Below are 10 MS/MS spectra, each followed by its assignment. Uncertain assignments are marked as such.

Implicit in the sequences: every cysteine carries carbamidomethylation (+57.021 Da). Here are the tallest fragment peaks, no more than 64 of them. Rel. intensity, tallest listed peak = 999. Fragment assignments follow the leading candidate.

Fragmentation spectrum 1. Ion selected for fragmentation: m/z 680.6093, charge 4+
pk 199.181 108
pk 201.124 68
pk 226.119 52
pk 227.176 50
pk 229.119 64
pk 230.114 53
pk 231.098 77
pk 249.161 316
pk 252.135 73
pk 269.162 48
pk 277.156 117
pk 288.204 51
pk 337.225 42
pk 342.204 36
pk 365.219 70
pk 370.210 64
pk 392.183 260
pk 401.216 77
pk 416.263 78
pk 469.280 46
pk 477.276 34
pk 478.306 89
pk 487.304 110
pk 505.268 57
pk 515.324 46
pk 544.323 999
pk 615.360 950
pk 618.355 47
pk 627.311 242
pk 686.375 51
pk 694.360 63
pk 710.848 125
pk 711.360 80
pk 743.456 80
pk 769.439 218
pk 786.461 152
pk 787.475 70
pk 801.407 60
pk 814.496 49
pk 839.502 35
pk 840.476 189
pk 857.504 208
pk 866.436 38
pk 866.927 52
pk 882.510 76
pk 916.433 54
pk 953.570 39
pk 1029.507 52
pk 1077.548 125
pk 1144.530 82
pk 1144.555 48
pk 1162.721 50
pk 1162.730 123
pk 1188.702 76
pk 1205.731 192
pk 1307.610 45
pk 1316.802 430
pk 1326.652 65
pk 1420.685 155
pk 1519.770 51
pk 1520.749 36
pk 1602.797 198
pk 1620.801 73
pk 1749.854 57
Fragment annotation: 288.204 -> y2, 416.263 -> y3, 487.304 -> y4, 544.323 -> y5, 615.360 -> y6, 786.461 -> y7, 857.504 -> y8, 277.156 -> b2, 392.183 -> b3, 505.268 -> b4, 618.355 -> b5, 1077.548 -> b9, 1420.685 -> b12, 710.848 -> b12++, 1519.770 -> b13, 1620.801 -> b14, 1749.854 -> b15, 769.439 -> y7-NH3, 840.476 -> y8-NH3, 1602.797 -> b14-H2O, 249.161 -> a2, 477.276 -> a4, 199.181 -> int. LL-CO, 201.124 -> int. VT, 227.176 -> int. LL, 229.119 -> int. DL, 231.098 -> int. TE, 342.204 -> int. DLL, 370.210 -> int. GAQI
Best match: IYDLLDKTDIDDVTELAK[Carbamyl]AGAQIR
Confidence: 90%
Runners-up: none close

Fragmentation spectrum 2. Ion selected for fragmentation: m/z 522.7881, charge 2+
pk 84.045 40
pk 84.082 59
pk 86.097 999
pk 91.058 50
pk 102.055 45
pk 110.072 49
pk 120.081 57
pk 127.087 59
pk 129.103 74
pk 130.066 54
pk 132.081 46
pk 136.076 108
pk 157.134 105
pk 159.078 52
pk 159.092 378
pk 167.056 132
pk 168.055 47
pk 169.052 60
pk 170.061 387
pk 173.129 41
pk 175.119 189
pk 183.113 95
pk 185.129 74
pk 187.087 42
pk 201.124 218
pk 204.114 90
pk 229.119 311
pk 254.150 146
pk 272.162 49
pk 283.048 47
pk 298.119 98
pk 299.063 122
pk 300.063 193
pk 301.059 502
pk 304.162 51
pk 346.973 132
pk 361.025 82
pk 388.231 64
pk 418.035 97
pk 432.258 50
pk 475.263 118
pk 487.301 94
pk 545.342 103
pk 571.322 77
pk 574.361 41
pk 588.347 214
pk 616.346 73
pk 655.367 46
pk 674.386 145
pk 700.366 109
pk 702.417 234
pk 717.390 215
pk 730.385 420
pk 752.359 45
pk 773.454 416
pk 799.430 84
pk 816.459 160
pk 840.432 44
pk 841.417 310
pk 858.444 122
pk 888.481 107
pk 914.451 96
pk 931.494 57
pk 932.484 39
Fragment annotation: 175.119 -> y1, 304.162 -> y2, 475.263 -> y3, 588.347 -> y4, 717.390 -> y5, 816.459 -> y6, 931.494 -> y7, 229.119 -> b2, 571.322 -> y4-NH3, 700.366 -> y5-NH3, 799.430 -> y6-NH3, 914.451 -> y7-NH3, 201.124 -> a2, 84.045 -> Imm-E-H2O, 86.097 -> Imm-L/I, 102.055 -> Imm-E
Best match: LDVEIK[Carbamyl]ER
Confidence: 90%
Runners-up: none close

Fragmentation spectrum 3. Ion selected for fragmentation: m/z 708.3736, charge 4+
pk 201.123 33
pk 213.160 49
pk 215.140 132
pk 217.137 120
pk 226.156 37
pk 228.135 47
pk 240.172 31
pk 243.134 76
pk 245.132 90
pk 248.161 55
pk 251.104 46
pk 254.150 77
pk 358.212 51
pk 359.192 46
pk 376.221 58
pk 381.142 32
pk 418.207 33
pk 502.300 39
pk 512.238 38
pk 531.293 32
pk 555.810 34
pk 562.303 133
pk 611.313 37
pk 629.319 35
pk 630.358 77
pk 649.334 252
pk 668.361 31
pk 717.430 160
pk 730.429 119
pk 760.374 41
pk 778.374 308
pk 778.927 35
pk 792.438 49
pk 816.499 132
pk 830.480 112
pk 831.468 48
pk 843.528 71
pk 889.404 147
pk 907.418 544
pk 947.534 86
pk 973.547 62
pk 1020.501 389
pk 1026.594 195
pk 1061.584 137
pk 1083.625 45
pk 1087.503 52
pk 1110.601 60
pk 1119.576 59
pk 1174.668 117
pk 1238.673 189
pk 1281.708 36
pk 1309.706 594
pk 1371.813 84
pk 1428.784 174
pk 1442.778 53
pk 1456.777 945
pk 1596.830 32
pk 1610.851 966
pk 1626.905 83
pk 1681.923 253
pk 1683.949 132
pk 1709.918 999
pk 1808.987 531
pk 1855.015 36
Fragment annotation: 248.161 -> y2, 376.221 -> y3, 562.303 -> y4, 649.334 -> y5, 778.374 -> y6, 907.418 -> y7, 1020.501 -> y8, 1119.576 -> y9, 973.547 -> b9, 1110.601 -> b10, 555.810 -> b10++, 1238.673 -> b11, 1309.706 -> b12, 1456.777 -> b13, 1610.851 -> b15, 1709.918 -> b16, 1808.987 -> b17, 358.212 -> y3-H2O, 359.192 -> y3-NH3, 760.374 -> y6-H2O, 889.404 -> y7-H2O, 1281.708 -> a12, 1428.784 -> a13, 1681.923 -> a16, 213.160 -> int. VL, 215.140 -> int. LE-CO, 243.134 -> int. LE, 254.150 -> int. PGV
Best match: KGQQYLAALHQAFPGVVLEESWQTK via the M+2 peak
Confidence: 99%
Runners-up: none close

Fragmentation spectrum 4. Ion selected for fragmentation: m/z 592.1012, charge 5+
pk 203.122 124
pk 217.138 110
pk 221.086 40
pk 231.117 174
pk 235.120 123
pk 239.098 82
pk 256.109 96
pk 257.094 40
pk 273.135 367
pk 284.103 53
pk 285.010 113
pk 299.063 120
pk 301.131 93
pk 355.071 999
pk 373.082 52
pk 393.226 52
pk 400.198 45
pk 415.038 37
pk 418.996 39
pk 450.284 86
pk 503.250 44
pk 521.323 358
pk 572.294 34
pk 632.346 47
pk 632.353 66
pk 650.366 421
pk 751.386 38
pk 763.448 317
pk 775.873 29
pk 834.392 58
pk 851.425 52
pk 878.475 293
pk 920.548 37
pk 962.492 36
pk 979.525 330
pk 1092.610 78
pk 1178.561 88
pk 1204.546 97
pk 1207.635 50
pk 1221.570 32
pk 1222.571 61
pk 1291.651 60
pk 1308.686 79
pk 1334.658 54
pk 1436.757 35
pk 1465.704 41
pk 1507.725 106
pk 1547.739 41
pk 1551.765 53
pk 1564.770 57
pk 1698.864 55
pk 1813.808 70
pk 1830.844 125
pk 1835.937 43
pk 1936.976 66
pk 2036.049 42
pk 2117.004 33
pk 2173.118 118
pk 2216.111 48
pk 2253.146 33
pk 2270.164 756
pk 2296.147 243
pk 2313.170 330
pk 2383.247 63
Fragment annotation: no assignments
Best match: no confident match

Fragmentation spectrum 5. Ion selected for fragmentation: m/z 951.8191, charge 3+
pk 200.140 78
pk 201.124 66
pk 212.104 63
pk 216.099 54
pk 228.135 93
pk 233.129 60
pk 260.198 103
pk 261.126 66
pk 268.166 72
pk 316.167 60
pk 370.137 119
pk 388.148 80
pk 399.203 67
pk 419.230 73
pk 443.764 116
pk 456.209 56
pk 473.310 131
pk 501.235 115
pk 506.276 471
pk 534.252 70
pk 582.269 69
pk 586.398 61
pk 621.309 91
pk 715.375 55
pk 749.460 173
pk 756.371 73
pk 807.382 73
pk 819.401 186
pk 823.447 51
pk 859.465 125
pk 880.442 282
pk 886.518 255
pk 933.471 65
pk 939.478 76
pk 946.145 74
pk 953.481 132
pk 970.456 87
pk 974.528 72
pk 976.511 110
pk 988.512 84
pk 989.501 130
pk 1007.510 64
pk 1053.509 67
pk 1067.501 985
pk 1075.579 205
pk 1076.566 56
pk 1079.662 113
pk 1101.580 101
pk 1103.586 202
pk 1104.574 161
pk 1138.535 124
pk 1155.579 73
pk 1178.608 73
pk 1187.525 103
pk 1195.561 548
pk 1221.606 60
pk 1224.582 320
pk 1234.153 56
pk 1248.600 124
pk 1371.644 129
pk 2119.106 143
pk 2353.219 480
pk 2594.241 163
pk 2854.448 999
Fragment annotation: 260.198 -> y2, 473.310 -> y5, 586.398 -> y6, 749.460 -> y7, 886.518 -> y8, 443.764 -> y8++, 2119.106 -> y20, 1103.586 -> y21++, 2353.219 -> y22, 388.148 -> b4, 501.235 -> b5, 2594.241 -> b25, 370.137 -> b4-H2O, 946.145 -> parent-NH3+++, 228.135 -> int. IGG
Best match: N[Deamidated]GTNLFSGDKYAGLSEQALHYIGGVIK
Confidence: 65%
Runners-up: NGTN[Deamidated]LFSGDKYAGLSEQALHYIGGVIK 20%
Positional isomers that this scan does not fully resolve.

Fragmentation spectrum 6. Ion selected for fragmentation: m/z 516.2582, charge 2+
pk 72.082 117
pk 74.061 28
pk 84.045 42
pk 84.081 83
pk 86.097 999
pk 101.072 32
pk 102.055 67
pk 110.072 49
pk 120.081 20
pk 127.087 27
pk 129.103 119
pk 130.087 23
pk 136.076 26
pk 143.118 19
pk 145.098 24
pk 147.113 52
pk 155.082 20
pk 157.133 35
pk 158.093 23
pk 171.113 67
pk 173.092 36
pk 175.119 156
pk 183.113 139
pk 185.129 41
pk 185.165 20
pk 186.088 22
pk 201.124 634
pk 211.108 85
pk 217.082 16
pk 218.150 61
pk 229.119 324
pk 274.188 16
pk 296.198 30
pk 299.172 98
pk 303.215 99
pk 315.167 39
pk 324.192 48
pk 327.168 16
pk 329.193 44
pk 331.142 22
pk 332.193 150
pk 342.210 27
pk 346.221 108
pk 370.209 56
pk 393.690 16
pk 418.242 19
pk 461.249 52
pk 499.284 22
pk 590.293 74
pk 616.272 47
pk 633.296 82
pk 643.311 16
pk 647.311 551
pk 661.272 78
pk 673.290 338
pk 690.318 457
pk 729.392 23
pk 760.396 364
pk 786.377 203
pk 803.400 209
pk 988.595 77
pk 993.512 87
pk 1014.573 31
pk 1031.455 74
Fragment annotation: 175.119 -> y1, 346.221 -> y2, 461.249 -> y3, 633.296 -> y5, 690.318 -> y6, 803.400 -> y7, 229.119 -> b2, 158.093 -> y1-NH3, 329.193 -> y2-NH3, 616.272 -> y5-NH3, 673.290 -> y6-NH3, 786.377 -> y7-NH3, 393.690 -> y7-NH3++, 211.108 -> b2-H2O, 324.192 -> b3-H2O, 102.055 -> a1, 201.124 -> a2, 143.118 -> int. IG-CO, 171.113 -> int. IG, 72.082 -> Imm-V, 84.045 -> Imm-E-H2O, 86.097 -> Imm-L/I
Best match: EVIGGDDK[Carbamyl]R
Confidence: 90%
Runners-up: none close

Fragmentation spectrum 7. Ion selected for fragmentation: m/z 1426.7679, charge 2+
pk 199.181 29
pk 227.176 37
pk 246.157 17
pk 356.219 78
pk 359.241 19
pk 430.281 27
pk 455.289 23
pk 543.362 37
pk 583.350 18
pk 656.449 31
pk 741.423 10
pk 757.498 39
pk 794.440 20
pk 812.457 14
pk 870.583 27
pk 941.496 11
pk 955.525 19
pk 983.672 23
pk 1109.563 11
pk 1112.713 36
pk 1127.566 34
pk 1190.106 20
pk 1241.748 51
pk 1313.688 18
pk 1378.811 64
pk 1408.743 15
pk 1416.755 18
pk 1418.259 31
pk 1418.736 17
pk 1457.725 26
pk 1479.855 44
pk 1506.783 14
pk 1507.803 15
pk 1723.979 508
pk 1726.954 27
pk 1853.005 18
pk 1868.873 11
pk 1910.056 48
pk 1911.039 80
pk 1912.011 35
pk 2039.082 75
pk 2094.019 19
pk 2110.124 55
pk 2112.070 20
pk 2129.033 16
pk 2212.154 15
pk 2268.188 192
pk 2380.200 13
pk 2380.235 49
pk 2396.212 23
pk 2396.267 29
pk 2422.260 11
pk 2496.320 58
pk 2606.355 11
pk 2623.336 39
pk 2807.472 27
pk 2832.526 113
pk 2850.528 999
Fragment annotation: 246.157 -> y2, 359.241 -> y3, 430.281 -> y4, 543.362 -> y5, 656.449 -> y6, 757.498 -> y7, 870.583 -> y8, 983.672 -> y9, 1112.713 -> y10, 1241.748 -> y11, 1378.811 -> y12, 1479.855 -> y13, 1723.979 -> y15, 1853.005 -> y16, 1910.056 -> y17, 955.525 -> y17++, 2039.082 -> y18, 2110.124 -> y19, 2268.188 -> y21, 2396.267 -> y22, 227.176 -> b2, 356.219 -> b3, 455.289 -> b4, 583.350 -> b5, 741.423 -> b7, 812.457 -> b8, 941.496 -> b9, 1127.566 -> b11, 2094.019 -> b19, 1190.106 -> y22-NH3++, 2606.355 -> y24-H2O, 794.440 -> b8-H2O, 1109.563 -> b11-H2O, 199.181 -> a2, 1416.755 -> parent-H2O++, 2850.528 -> parent
Best match: IIEVQGTAEGEPFTHEELLTLLALAR via the M+2 peak
Confidence: 99%
Runners-up: none close

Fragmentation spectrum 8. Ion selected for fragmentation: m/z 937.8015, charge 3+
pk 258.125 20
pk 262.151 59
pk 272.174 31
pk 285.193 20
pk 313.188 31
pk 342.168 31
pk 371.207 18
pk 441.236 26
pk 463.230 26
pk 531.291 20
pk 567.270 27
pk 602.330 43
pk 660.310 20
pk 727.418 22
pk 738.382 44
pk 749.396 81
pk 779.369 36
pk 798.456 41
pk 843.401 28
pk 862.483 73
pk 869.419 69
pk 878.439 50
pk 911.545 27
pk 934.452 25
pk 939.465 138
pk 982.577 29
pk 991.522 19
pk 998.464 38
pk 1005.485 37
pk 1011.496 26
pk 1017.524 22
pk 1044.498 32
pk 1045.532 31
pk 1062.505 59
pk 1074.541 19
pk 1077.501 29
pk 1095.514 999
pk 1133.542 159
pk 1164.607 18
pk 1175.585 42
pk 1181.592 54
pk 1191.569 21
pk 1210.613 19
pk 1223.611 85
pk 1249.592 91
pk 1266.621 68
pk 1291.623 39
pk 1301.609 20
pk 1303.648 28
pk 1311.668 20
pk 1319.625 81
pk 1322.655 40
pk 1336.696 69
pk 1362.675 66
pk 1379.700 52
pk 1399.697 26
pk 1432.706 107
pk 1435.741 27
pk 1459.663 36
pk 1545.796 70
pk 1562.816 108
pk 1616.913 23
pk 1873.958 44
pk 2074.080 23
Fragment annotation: 738.382 -> y6, 869.419 -> y7, 998.464 -> y8, 1095.514 -> y9, 1266.621 -> y10, 1379.700 -> y11, 1062.505 -> b10, 1133.542 -> b11, 567.270 -> b11++, 1319.625 -> b12, 660.310 -> b12++, 1432.706 -> b13, 1545.796 -> b14, 371.207 -> y3-H2O, 1077.501 -> y9-H2O, 1249.592 -> y10-NH3, 1362.675 -> y11-NH3, 1044.498 -> b10-H2O, 1301.609 -> b12-H2O, 1291.623 -> a12, 258.125 -> int. AW, 285.193 -> int. LK[Carbamyl], 463.230 -> int. PLHD
Best match: GAPLHDPCTIAWLLK[Carbamyl]PEMFTTVDR
Confidence: 40%
Runners-up: none close

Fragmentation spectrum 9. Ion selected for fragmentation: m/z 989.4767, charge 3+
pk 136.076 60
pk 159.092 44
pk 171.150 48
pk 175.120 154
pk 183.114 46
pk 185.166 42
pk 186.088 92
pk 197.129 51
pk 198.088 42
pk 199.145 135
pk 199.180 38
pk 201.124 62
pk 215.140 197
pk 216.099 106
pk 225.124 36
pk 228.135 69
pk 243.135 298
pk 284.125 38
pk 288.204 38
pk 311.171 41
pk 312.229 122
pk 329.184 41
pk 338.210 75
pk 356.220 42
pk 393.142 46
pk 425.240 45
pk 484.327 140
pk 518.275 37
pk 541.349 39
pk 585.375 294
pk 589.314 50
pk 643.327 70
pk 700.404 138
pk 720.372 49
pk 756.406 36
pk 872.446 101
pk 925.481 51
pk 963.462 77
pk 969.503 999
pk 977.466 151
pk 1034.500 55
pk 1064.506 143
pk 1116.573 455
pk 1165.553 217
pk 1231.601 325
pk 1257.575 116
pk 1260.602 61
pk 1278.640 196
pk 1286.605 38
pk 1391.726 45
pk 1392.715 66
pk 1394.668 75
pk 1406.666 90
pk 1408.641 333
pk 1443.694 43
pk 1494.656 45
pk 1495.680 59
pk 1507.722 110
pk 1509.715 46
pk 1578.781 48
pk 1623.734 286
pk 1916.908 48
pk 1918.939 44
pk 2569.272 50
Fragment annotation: 175.120 -> y1, 484.327 -> y4, 585.375 -> y5, 700.404 -> y6, 872.446 -> y8, 969.503 -> y9, 1116.573 -> y10, 1231.601 -> y11, 1394.668 -> y12, 243.135 -> b2, 225.124 -> b2-H2O, 215.140 -> a2, 183.114 -> int. LS-H2O, 198.088 -> int. SQ-H2O, 201.124 -> int. LS, 216.099 -> int. SQ, 311.171 -> int. LSQ-H2O, 329.184 -> int. LSQ, 338.210 -> int. ELL-H2O, 356.220 -> int. ELL, 136.076 -> Imm-Y
Best match: ELVEM[Oxidation]EVRELLSQYDFPGDDTPIVR
Confidence: 90%
Runners-up: none close
Peptide ends: one end was not made by the enzyme

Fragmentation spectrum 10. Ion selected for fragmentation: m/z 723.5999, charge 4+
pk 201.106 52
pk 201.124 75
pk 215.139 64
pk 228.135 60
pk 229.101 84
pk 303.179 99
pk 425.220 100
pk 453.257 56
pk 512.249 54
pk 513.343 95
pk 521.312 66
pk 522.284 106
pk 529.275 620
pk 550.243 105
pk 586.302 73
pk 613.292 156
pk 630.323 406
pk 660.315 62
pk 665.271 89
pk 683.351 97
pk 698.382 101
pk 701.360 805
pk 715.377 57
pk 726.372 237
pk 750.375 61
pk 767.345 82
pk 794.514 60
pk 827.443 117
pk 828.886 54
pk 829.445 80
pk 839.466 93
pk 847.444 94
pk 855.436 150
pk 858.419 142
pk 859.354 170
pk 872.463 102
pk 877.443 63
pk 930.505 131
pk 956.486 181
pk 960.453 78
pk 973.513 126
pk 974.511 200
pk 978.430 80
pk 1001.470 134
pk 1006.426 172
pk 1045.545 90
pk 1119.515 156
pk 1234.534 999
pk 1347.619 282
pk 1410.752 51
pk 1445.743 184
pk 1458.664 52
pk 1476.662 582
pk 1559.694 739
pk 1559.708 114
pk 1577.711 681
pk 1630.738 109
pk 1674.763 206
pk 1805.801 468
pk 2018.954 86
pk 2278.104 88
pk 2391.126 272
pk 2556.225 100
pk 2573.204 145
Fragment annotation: 303.179 -> y3, 529.275 -> y5, 630.323 -> y6, 701.360 -> y7, 872.463 -> y8, 973.513 -> y9, 1045.545 -> y19++, 550.243 -> b4, 665.271 -> b5, 859.354 -> b7, 1006.426 -> b8, 1119.515 -> b9, 1234.534 -> b10, 1347.619 -> b11, 1476.662 -> b12, 1577.711 -> b13, 1674.763 -> b14, 1805.801 -> b15, 512.249 -> y5-NH3, 613.292 -> y6-NH3, 683.351 -> y7-H2O, 855.436 -> y8-NH3, 956.486 -> y9-NH3, 1458.664 -> b12-H2O, 1559.694 -> b13-H2O, 828.886 -> b14-H2O++, 1001.470 -> b17-H2O++, 978.430 -> a8, 201.106 -> int. PM-CO, 215.139 -> int. LT, 229.101 -> int. PM
Best match: RFMDDHGFLDIETPMLTK[Carbamyl]ATPEGAR
Confidence: 90%
Runners-up: none close

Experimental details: Sample source (organism): Enterobacter cloacae. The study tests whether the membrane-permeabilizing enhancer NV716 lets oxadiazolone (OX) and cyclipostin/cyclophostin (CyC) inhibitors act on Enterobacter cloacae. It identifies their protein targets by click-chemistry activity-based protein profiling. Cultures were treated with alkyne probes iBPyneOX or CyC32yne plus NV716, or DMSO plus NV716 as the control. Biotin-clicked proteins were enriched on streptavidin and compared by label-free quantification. Digestion: trypsin. Instrument for these spectra: Q Exactive Plus. Where isotope peaks gave a fragment's charge, it was converted to its singly charged m/z.